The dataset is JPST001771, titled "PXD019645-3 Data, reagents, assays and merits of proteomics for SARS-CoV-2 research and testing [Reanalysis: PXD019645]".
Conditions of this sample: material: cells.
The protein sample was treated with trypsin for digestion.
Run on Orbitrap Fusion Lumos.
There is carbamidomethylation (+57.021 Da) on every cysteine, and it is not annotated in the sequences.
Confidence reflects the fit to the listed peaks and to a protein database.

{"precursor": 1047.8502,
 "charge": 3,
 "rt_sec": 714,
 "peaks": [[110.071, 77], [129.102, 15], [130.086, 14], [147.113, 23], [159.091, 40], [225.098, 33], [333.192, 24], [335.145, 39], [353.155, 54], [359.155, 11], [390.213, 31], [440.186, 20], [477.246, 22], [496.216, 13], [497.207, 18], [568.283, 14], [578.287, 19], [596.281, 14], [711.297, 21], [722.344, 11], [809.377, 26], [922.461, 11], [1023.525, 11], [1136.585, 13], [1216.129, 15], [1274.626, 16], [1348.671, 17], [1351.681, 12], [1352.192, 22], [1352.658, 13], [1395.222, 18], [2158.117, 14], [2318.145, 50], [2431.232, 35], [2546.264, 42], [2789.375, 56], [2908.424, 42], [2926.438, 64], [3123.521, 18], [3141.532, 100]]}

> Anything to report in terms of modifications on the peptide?
No, none to report.

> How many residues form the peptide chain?
30 amino acid residues.

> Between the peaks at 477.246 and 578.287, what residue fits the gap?
A residue mass of 101.048, that of threonine (T), matches the observed gap of 101.041.

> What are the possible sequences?
SQHSGVDICINNAGLARPDTLLSGSTSGWK 99%

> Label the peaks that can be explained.
imm. H 110.071, y1-H2O 129.102, y1-NH3 130.086, y1 147.113, imm. W 159.091, HS internal 225.098, y2 333.192, b3-H2O 335.145, b3 353.155, SGVD internal 359.155, y3 390.213, b4 440.186, y4 477.246, b5 497.207, a6 568.283, y5 578.287, b6 596.281, b7 711.297, y7 722.344, y8 809.377, y9 922.461, y11 1136.585, y23 2+ 1216.129, y13 1348.671, y26 2+ 1351.681, y26 2+ 13C 1352.192, y21 2158.117, y22 2318.145, y23 2431.232, y24 2546.264, y27 2789.375, y28-H2O 2908.424, y28 2926.438, parent 3141.532